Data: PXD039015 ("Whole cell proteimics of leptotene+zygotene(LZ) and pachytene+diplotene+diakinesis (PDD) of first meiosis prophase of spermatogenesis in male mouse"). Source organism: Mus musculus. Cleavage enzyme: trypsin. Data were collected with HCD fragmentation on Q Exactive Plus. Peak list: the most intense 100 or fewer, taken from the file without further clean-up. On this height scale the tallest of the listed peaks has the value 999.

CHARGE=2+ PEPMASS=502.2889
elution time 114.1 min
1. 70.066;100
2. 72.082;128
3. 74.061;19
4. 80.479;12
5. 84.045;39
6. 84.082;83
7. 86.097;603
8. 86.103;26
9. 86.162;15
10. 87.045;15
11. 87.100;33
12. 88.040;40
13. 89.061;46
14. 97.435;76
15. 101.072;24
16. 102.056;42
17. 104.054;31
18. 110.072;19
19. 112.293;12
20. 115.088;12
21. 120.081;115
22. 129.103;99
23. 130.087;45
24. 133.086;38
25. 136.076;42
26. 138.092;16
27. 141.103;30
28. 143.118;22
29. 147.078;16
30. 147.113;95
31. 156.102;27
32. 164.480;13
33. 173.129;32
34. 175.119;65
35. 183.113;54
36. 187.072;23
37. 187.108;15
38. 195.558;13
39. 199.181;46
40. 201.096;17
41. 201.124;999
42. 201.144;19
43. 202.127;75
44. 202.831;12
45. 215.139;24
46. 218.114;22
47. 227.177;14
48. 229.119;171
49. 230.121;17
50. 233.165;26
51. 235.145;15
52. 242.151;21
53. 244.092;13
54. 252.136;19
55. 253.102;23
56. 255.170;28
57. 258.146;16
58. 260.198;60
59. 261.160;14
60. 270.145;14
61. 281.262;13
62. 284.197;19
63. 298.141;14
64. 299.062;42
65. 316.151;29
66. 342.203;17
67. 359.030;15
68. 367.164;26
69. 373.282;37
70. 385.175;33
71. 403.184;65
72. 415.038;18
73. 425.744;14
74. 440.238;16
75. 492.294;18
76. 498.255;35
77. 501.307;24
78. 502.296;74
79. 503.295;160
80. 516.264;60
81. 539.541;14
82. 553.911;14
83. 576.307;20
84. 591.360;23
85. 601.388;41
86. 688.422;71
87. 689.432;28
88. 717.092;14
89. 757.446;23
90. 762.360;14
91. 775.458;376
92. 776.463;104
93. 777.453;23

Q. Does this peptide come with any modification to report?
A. None to report.

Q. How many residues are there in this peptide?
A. Number of residues: 9.

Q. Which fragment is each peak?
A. 147.113 y1 | 260.198 y2 | 373.282 y3 | 601.388 y5 | 688.422 y6 | 775.458 y7 | 229.119 b2 | 316.151 b3 | 403.184 b4 | 516.264 b5 | 129.103 y1-H2O | 130.087 y1-NH3 | 757.446 y7-H2O | 298.141 b3-H2O | 385.175 b4-H2O | 498.255 b5-H2O | 88.040 a1 | 201.124 a2 | 199.181 internal LI-CO | 227.177 internal LI | 342.203 internal LDL | 84.082 immonium K-NH3 | 86.097 immonium L/I | 202.127 a2 isotope | 230.121 b2 isotope | 689.432 y6 isotope | 776.463 y7 isotope

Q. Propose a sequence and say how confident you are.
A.
1. DLSSLDLIK (confidence 99%)

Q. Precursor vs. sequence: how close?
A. The theoretical value, m/z 502.2871, yields a relative error of +3.5 ppm.

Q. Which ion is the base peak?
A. The peak at m/z 201.124 is assigned to a2, which represents the first 2 residues (DL), charge 1+, minus CO.

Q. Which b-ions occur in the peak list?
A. b2, b3, b4 and b5.